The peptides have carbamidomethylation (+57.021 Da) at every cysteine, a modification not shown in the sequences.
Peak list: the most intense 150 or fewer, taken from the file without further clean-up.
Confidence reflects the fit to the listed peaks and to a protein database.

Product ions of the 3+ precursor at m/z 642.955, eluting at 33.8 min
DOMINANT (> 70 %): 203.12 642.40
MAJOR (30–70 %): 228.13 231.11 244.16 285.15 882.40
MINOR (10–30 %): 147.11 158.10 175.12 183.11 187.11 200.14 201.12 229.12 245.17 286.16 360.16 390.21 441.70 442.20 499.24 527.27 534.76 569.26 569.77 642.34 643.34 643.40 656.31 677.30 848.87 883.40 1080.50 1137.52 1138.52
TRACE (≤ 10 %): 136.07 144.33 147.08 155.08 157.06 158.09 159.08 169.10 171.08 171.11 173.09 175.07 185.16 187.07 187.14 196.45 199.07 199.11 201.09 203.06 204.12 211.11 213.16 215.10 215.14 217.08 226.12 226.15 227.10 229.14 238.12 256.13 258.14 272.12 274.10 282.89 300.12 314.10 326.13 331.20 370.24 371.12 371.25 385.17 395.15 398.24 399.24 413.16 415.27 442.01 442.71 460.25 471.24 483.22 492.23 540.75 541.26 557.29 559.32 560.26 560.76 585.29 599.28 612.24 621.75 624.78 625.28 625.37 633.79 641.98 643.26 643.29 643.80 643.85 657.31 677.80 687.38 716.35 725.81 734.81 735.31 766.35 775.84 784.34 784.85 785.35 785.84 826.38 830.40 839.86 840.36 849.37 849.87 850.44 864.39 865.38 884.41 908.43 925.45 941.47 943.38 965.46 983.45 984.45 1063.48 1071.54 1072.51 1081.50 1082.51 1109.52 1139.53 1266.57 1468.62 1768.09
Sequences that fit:
1. MVEVDSEGPTPEEHSQR	0.99
Modified residues: none
Chemical formula: C78H123N23O32S
Monoisotopic mass: 1925.8425 Da
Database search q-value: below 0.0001
Source protein: Kinase (itpka, A0A671YP25)
Taxon: Sparus aurata
Order not shown by the fragments: M1-V2, S15-Q16
Annotation: internal GP (155.08), y1-NH3 (158.09), internal EG-CO (159.08), internal PT-CO (171.11), y1 (175.12), internal EG (187.07), internal VD-CO (187.11), internal SE-H2O (199.07), internal PT (199.11), internal VE-CO (201.12), internal DS (203.06), a2 (203.12), a2 13C (204.12), internal VE-H2O (211.11), internal VD (215.10), internal SE (217.08), internal PE (227.10), internal VE (229.12), b2 (231.11), internal GPT-H2O (238.12), internal GPT (256.13), internal SEG (274.10), b3 (360.16), internal EGPT (385.17), y3 (390.21), y7++ (441.70), y7++ 13C (442.20), y7++ 13C2 (442.71), y8-H2O++ (483.22), y8++ (492.23), y4 (527.27), y9++ (540.75), y9++ 13C (541.26), y10-H2O++ (560.26), y10-H2O++ 13C (560.76), y10++ (569.26), y10++ 13C (569.77), y11-H2O++ (624.78), y11-H2O++ 13C (625.28), y11++ (633.79), y5 (656.31), y5 13C (657.31), y12++ (677.30), y12++ 13C (677.80), y13-H2O++ (725.81), y13++ (734.81), y13++ 13C (735.31), y14-NH3++ (775.84), y14++ (784.34), y14++ 13C (784.85), y6 (785.35), y15-H2O++ (839.86), y15-NH3++ (840.36), y15++ (848.87), y15++ 13C (849.37), y15++ 13C2 (849.87), y7-H2O (864.39), y7-NH3 (865.38), y7 (882.40), y7 13C (883.40), y7 13C2 (884.41), y8 (983.45), y8 13C (984.45), y9-NH3 (1063.48), y9 (1080.50), y9 13C (1081.50), y9 13C2 (1082.51), y10 (1137.52), y10 13C (1138.52), y10 13C2 (1139.53), y11 (1266.57), y13 (1468.62)
Another precursor seems to contribute: SSGSDYQVVADR (2+), giving b2 (175.07), y4 (460.25), y5 (559.32), y6 (687.38), y7 (850.44), y8 (965.46), y10 (1109.52)

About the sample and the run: The sample material stems from Sparus aurata. Sample details: material: skin mucus; treatment: hypoxia. Protein cleavage by trypsin. Mass spectrometer: Q Exactive.